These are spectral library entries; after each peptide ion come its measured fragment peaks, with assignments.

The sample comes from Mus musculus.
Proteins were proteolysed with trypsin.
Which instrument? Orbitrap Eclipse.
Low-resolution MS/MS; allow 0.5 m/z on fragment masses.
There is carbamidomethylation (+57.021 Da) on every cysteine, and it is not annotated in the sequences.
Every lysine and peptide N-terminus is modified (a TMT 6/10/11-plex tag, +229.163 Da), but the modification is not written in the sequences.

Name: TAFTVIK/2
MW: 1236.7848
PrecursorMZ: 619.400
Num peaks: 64
219.18 52
229.19 38
230.16 999
231.06 82
248.12 95
287.21 149
302.23 45
303.21 194 a1
313.15 29
330.21 67
331.27 540 b1
358.25 58 y1-H2O
374.20 143 a2
376.26 729 y1
384.33 58 b2-H2O
401.26 67
402.27 509 b2
403.29 42 b2 iso1
419.24 42
463.04 43
472.25 26 y2-NH3
473.27 30
475.38 25
489.32 574 y2
490.27 59 y2 iso1
521.44 140 a3
532.28 33 b3-NH3
549.35 397 b3
550.32 39 b3 iso1
588.43 338 y3
597.36 216
610.43 235 precursor-H2O++
621.65 95
632.43 124 b4-H2O
650.41 504 b4
682.71 30
689.47 419 y4
691.01 27
705.49 57
721.46 106 a5
731.56 125 b5-H2O
749.44 473 b5
750.58 55 b5 iso1
818.63 29 y5-H2O
834.40 39
836.50 390 y5
850.39 36
851.50 27
862.50 289 b6
863.25 56
880.64 65
907.63 425 y6
908.60 48 y6 iso1
964.70 27
1008.61 251
1009.44 45
1036.72 69
1062.63 66
1065.51 76
1079.62 260
1080.66 825
1081.68 254
1082.63 387
1083.68 747
Reliability: secure

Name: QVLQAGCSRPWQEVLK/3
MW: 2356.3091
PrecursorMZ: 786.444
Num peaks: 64
203.14 41
230.17 551
231.10 66
247.24 52
256.14 76
284.09 70
330.31 184 a1
341.21 44
357.28 56
358.22 477 b1
359.20 130
376.33 291 y1
412.19 71
429.26 140 a2 or y8+++
430.27 39
443.92 62
457.27 254 b2
458.21 73 b2 iso1
489.30 120 y2
491.28 37
541.13 58
570.42 149 b3
571.30 73 b3 iso1
588.40 153 y3
589.51 51 y3 iso1
600.44 44
615.17 63
615.95 100
686.33 64 y9++
698.49 137 b4
699.43 78
717.38 128 y4
718.32 54 y4 iso1
756.52 125
769.49 116 b5
781.00 174
788.56 148
827.31 76
830.33 77 y12++
831.02 76
846.34 106
871.88 100
885.55 150 b13++ or y13-H2O++
886.28 152
894.40 173 y13++
895.04 97
934.78 88
935.67 112
951.58 386
983.77 40
986.42 47 b7
991.91 167
1000.52 191 y15++
1001.27 307
1065.12 204
1093.53 144
1094.26 95
1100.52 339
1101.36 657
1102.42 999
1128.65 176 y7
1129.54 88 y7 iso1
1212.57 69
1213.56 59
Reliability: secure